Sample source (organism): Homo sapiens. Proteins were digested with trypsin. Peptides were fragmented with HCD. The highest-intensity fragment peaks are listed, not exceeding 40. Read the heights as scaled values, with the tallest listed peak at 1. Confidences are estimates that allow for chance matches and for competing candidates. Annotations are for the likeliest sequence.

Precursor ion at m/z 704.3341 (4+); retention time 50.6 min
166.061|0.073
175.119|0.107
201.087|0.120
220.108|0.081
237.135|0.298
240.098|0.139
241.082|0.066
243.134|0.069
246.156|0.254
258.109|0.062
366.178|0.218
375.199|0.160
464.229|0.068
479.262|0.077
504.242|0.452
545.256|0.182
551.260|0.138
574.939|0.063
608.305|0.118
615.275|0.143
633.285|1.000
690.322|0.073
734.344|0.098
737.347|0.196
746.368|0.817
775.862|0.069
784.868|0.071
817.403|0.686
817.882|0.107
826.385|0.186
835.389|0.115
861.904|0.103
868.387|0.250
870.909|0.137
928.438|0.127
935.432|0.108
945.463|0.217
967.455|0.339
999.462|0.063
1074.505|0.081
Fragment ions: 633.285: y5, 746.368: y6, 817.403: y7, 504.242: y4, 967.455: b8, 237.135: b2, 246.156: y2, 868.387: b7, 366.178: b3, 945.463: y8, 737.347: b6, 826.385: b14-18^2+, 375.199: y3, 615.275: y5-18, 240.098: internal QE-18, 870.909: b15^2+, 928.438: y8-17, 201.087: internal AE, 608.305: b5, 835.389: b14^2+, 935.432: b16^2+, 175.119: y1, 861.904: b15-18^2+, 734.344: b12^2+, 1074.505: y9, 479.262: b4, 690.322: b18^3+, 784.868: b13^2+, 243.134: internal EL, 775.862: b13-18^2+, 464.229: y8-18^2+, 999.462: b17^2+, 258.109: internal QE
First choice: VHELEEMVKDQETTAEQALEEEAR
ID confidence: secure
Monoisotopic mass: 2813.3025 Da
Error: +1.7 ppm
Share of listed intensity explained: 91%
Source protein: Rab11 family-interacting protein 4 (RAB11FIP4, Q86YS3)
Protein positions: 379-402
Protein's organism: Homo sapiens
Measured neutral mass: 2813.307 Da
Order not shown by the fragments: V1-H2, K9-E12